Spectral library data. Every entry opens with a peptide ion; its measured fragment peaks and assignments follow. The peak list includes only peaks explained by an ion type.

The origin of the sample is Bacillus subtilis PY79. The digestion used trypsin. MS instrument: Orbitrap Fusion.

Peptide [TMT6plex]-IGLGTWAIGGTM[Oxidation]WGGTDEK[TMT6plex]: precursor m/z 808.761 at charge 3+
159.092, 40.8 Imm-W
198.088, 9.3 GGT-H2O internal
216.099, 4.7 GGT internal
230.171, 55.0 intact tag
315.261, 7.0 a1
343.256, 11.0 b1
376.277, 39.2 y1
400.278, 10.6 b2
485.368, 4.1 a3
487.310, 6.7 y2-H2O
505.321, 43.0 y2
513.362, 14.9 b3
570.384, 19.1 b4
620.349, 20.5 y3
643.437, 10.6 a5
653.421, 17.2 b5-H2O
671.432, 63.1 b5
721.396, 13.3 y4
760.407, 5.4 y5-H2O
778.418, 31.9 y5
817.429, 12.2 y6-H2O
829.517, 24.3 a6
835.440, 70.5 y6
839.502, 20.2 b6-H2O
857.512, 60.1 b6
900.553, 10.8 a7
910.536, 4.0 b7-H2O
928.549, 100.0 b7
1013.636, 4.3 a8
1021.520, 38.3 y7
1041.633, 24.0 b8
1098.654, 11.8 b9
1104.556, 9.0 y8-CH4SO
1155.675, 7.8 b10
1238.713, 5.1 b11-H2O
1256.725, 4.4 b11
1319.646, 6.1 y11-CH4SO
Probability: 0.99

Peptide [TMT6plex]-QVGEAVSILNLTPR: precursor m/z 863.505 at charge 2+
175.119, 12.5 y1
228.135, 8.7 LN internal
230.171, 99.0 intact tag
255.146, 29.5 y2-NH3
258.109, 5.9 GEA internal
272.173, 22.1 y2
330.235, 42.7 a1
357.178, 7.1 VGEA internal
358.230, 83.0 b1
429.304, 10.0 a2
457.299, 19.7 b2
486.305, 6.9 y4
514.321, 12.0 b3
583.322, 5.5 y5-NH3
600.348, 5.6 y5
615.367, 11.1 a4
643.364, 44.7 b4
713.430, 7.1 y6
714.401, 46.8 b5
813.470, 30.1 b6
882.491, 35.2 b7-H2O
900.502, 53.7 b7
913.549, 14.4 y8
995.576, 20.5 b8-H2O
1012.616, 8.0 y9
1013.588, 21.1 b8
1083.654, 25.9 y10
1126.671, 12.2 b9
1212.700, 10.3 y11
1240.715, 12.4 b10
1251.710, 5.3 y12-H2O
1269.719, 48.8 y12
1368.787, 40.2 y13
1726.011, 100.0 p
Probability: 0.99